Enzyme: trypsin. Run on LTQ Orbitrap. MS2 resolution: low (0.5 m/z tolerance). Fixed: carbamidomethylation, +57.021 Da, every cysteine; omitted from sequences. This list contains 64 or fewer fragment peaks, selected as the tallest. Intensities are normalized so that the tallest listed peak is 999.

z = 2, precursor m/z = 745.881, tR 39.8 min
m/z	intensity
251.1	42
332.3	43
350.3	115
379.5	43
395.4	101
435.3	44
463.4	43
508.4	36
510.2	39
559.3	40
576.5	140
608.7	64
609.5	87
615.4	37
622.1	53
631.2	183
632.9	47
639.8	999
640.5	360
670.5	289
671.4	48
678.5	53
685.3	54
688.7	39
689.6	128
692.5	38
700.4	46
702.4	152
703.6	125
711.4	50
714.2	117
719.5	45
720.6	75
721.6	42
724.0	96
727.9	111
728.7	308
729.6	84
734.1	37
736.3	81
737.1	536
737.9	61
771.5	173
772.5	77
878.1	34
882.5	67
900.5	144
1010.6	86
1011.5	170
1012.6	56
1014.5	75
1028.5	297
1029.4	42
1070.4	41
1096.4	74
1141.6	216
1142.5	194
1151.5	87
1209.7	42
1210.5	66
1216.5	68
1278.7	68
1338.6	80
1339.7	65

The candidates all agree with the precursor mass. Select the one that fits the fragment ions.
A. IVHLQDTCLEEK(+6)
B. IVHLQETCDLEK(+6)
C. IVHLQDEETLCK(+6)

Final answer: B, IVHLQETCDLEK(+6). Matched ions (b and y): 10 for A, 16 for B and 9 for C.

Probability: 0.99
Fragment ions:
b3-18	332.3
b3	350.3
y3	395.4
b4	463.4
y4	510.2
y10(2+)	639.8
y5	670.5
y5 iso1	671.4
y11(2+)	689.6
a6	692.5
b6-18	702.4
b6	720.6
b6 iso1	721.6
p-18(2+)	737.1
y6	771.5
y6 iso1	772.5
y7-18	882.5
y7	900.5
y8-17	1011.5
y8-17 iso1	1012.6
y8	1028.5
y8 iso1	1029.4
b9	1096.4
y9	1141.6
y9 iso1	1142.5
b10	1209.7
y10	1278.7
b11	1338.6
b11 iso1	1339.7